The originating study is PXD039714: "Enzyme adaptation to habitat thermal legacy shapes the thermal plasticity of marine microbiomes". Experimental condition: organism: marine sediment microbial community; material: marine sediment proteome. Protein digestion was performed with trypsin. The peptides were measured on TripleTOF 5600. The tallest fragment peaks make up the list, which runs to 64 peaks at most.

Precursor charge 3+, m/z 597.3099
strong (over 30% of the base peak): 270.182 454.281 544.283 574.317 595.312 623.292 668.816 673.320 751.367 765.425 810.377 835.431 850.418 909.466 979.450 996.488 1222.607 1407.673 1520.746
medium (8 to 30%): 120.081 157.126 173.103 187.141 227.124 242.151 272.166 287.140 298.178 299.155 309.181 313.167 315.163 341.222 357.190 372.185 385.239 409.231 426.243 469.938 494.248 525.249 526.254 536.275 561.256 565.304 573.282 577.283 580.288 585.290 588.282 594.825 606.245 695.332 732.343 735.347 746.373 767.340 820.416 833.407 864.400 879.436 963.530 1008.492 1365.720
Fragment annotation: y_2 +PR 272.17; y_5 +ANS 544.28; y_6 +E 673.32; y_7 +H 810.38; y_8 +V 909.47; y_9 +S 996.49; y_13²⁺ 668.82; y_14 +A 1407.67; y_15 +L 1520.75; b_3 +GVI 270.18; y_9-NH3 979.45; y_14-H2O²⁺ 695.33; b_16-NH3²⁺ 751.37; int. LAG 242.15
Match: GVILAGGPESVHEANSPR
Assignment confidence: 0.99
Calculated monoisotopic mass: 1788.9119 Da; Precursor mass error: -2.2 ppm; Bonds covered: 9 of 17; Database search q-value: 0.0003